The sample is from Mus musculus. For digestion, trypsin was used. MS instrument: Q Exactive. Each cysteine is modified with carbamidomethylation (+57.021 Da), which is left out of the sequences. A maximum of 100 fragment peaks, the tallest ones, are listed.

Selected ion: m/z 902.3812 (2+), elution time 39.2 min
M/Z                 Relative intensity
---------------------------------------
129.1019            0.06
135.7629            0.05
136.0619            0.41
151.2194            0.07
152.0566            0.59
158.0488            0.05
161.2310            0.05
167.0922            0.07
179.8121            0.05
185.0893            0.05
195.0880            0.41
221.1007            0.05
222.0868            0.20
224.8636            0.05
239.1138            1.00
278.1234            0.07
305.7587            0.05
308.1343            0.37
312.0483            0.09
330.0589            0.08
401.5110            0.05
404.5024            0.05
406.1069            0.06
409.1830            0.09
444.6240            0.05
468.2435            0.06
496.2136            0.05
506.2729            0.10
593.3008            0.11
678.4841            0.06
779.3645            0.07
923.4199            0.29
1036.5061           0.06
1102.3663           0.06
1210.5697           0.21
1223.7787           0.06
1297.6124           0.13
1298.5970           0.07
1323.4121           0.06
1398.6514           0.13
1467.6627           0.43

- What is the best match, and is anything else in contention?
  THS[+79.9663]TSSSIGSGESPFSR [0.99]

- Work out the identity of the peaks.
  506.2729  y4+
593.3008  y5+
779.3645  y7+
923.4199  y9+
1036.5061  y10+
1210.5697  y12+
1297.6124  y13+
1398.6514  y14+
239.1138  b2+
406.1069  b3+
1467.6627  y15-H3PO4+
221.1007  b2-H2O+
308.1343  b3-H3PO4+
409.1830  b4-H3PO4+
496.2136  b5-H3PO4+

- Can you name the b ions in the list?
  b2 and b3.